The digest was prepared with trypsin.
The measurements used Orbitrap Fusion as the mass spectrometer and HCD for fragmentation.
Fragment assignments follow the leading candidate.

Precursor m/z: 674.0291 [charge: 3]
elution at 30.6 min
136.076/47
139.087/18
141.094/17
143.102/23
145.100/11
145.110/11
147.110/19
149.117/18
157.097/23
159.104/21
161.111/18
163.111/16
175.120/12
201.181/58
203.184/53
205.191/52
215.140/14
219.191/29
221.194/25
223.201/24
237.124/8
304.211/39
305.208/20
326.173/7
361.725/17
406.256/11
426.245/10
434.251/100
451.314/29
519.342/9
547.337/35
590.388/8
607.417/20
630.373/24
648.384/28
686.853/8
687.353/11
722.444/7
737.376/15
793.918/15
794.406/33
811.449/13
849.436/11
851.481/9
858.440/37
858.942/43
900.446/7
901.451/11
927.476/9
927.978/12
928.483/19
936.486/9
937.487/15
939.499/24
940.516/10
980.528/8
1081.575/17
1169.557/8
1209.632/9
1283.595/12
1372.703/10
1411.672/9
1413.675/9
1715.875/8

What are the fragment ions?
451.314  y1 +K[iTRAQ8plex]
607.417  y2 +R
304.211  y2++
722.444  y3 +D
361.725  y3++
851.481  y4 +E
426.245  y4++
980.528  y5 +E
1081.575  y6 +T
1209.632  y7 +Q
1372.703  y8 +Y
686.853  y8++
737.376  y9++ +T
793.918  y10++ +L
434.251  b1 +[iTRAQ8plex]-E
547.337  b2 +L
648.384  b3 +T
811.449  b4 +Y
939.499  b5 +Q
1413.675  b9
590.388  y2-NH3
630.373  b3-H2O
406.256  a1
519.342  a2
215.140  int LT
136.076  imm Y
687.353  y8++ isotope

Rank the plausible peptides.
[iTRAQ8plex]-ELTYQTEEDRK[iTRAQ8plex], high, 99%

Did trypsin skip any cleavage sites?
1 missed, following R10.

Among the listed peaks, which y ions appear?
y1, y2, y3, y4, y5, y6, y7, y8, y9 and y10.

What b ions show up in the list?
b1, b2, b3, b4, b5 and b9.

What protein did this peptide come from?
Myosin-2 (MYH2, Q9TV63), residues 1853 to 1863 (not unique: other genes encoding it, 41).